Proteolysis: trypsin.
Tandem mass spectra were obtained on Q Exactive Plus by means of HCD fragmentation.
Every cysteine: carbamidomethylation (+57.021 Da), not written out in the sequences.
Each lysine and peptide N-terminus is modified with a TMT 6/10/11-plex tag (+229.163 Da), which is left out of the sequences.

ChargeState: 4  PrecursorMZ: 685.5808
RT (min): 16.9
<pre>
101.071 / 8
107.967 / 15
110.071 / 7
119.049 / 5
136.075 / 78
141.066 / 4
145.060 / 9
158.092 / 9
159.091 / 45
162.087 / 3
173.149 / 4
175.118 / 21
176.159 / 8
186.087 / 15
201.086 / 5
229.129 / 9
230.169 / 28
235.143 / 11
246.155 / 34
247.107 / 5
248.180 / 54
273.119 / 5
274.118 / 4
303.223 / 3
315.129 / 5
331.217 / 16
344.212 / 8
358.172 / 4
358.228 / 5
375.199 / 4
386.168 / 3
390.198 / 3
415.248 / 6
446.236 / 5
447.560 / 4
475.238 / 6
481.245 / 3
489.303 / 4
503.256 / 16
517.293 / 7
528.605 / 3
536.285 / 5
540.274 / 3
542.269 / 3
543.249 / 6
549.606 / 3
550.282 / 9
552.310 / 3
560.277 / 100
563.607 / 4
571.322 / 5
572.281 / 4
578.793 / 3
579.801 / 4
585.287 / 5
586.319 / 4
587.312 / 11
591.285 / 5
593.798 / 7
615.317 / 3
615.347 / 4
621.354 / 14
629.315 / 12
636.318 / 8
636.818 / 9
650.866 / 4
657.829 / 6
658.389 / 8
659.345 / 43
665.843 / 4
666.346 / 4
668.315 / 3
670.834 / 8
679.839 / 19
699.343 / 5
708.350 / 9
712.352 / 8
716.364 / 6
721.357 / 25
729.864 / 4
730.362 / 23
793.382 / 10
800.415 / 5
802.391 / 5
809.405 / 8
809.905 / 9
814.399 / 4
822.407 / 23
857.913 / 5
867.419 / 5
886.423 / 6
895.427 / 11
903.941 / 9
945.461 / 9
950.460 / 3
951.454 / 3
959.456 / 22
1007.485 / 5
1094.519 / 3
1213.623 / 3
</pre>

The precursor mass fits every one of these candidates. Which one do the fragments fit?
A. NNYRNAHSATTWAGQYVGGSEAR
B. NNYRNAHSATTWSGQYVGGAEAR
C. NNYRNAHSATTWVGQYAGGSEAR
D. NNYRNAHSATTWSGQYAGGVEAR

Choice B, NNYRNAHSATTWSGQYVGGAEAR. How many b and y ions does each candidate match? 12 for A, 19 for B, 11 for C and 17 for D.

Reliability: 99%
Fragment matches: 101.07 [imm(Q)] | 110.07 [imm(H)] | 136.08 [imm(Y)] | 145.06 [int. SG] | 158.09 [y(1)-NH3] | 159.09 [imm(W)] | 175.12 [y(1)] | 186.09 [int. NA] | 201.09 [int. AE] | 229.13 [y(2)-NH3] | 230.17 [whole tag] | 246.16 [y(2)] | 273.12 [int. SGQ] | 274.12 [int. WS] | 315.13 [int. GGAE] | 344.21 [b(1)] | 358.17 [y(3)-NH3] | 375.20 [y(3)] | 446.24 [y(4)] | 503.26 [y(5)] | 542.27 [y(6)-H2O] | 543.25 [y(6)-NH3] | 550.28 [b(7)(2+)] | 560.28 [y(6)] | 585.29 [b(8)-NH3(2+)] | 593.80 [b(8)(2+)] | 629.32 [b(9)(2+)] | 659.35 [y(7)] | 670.83 [b(10)-H2O(2+)] | 679.84 [b(10)(2+)] | 721.36 [b(11)-H2O(2+)] | 730.36 [b(11)(2+)] | 814.40 [b(12)-H2O(2+)] | 822.41 [y(8)] | 857.91 [b(13)-H2O(2+)] | 886.42 [b(14)-H2O(2+)] | 895.43 [b(14)(2+)] | 950.46 [y(9)] | 959.46 [b(15)(2+)] | 1007.49 [y(10)] | 1094.52 [y(11)]